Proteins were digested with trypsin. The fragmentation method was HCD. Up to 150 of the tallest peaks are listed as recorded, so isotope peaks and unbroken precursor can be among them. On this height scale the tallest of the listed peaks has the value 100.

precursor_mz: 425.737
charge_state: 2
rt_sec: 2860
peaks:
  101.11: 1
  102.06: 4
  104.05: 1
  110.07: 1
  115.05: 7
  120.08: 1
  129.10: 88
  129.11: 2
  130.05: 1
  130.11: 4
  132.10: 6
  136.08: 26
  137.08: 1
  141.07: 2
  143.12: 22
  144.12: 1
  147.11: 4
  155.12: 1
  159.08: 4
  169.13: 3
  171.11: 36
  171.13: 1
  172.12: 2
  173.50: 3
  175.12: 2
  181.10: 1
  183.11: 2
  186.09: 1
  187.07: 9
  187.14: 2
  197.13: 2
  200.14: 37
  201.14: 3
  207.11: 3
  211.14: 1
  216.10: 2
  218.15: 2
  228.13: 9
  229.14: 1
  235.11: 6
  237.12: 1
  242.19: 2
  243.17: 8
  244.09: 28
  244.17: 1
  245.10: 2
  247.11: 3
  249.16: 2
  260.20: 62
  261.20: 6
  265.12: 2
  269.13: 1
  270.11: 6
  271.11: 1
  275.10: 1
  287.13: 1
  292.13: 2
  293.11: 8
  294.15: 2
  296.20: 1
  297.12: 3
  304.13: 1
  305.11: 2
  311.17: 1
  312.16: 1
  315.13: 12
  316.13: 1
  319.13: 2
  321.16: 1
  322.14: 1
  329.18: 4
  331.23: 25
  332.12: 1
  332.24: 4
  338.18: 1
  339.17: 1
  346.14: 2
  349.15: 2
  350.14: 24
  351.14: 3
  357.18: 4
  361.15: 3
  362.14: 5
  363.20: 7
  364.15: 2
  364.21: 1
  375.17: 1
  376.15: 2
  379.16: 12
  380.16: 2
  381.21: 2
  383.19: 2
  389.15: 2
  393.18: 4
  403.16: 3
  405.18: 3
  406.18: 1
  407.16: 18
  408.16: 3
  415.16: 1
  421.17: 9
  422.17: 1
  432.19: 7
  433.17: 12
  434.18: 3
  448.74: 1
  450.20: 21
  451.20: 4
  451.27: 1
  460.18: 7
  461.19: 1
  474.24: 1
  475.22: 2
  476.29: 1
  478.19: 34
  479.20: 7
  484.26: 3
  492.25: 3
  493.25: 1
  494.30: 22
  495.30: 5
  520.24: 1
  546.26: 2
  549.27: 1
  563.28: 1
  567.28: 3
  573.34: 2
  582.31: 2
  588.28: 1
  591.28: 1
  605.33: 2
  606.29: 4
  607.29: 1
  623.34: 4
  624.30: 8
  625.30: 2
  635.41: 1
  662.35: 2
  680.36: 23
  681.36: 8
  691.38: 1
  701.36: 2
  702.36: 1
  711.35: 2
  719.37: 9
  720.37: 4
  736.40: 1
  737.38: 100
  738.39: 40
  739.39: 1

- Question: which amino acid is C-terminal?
  That is leucine or isoleucine (L/I).

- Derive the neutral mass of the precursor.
  The calculation (m/z − 1.00728) × 2 returns 849.459 Da.

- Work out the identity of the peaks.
  imm(K)	101.11
imm(E)	102.06
internal-GG	115.05
y1	132.10
imm(Y)	136.08
imm(Y) 13C	137.08
a2	143.12
a2 13C	144.12
internal-GE-CO	159.08
b2	171.11
b2 13C	172.12
internal-GE	187.07
a3	200.14
a3 13C	201.14
internal-YA-CO	207.11
b3	228.13
b3 13C	229.14
internal-YA	235.11
y2-H2O	242.19
y2-NH3	243.17
internal-GGE	244.09
y2-NH3 13C	244.17
internal-GGE 13C	245.10
y2	260.20
y2 13C	261.20
internal-EY-CO	265.12
internal-EY-H2O	275.10
internal-EY	293.11
a4	329.18
y3	331.23
internal-GEY-H2O	332.12
y3 13C	332.24
b4-H2O	339.17
internal-EYA-H2O	346.14
internal-GEY	350.14
internal-GEY 13C	351.14
b4	357.18
internal-YAK	363.20
internal-EYA	364.15
internal-YAK 13C	364.21
internal-GGEY	407.16
internal-GGEY 13C	408.16
internal-GEYA	421.17
internal-GEYA 13C	422.17
y4-H2O	476.29
a5	492.25
a5 13C	493.25
y4	494.30
y4 13C	495.30
b5	520.24
a6	563.28
b6	591.28
y5-H2O	605.33
y5	623.34
y6-H2O	662.35
y6	680.36
y6 13C	681.36
a7	691.38
b7-H2O	701.36
b7	719.37
b7 13C	720.37
y7	737.38
y7 13C	738.39
y7 13C2	739.39

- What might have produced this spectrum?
  LGGEYAKL, 0.99

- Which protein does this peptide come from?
  NAD-dependent protein deacetylase sirtuin-1 (SIRT1, Q96EB6), residues 493 to 500.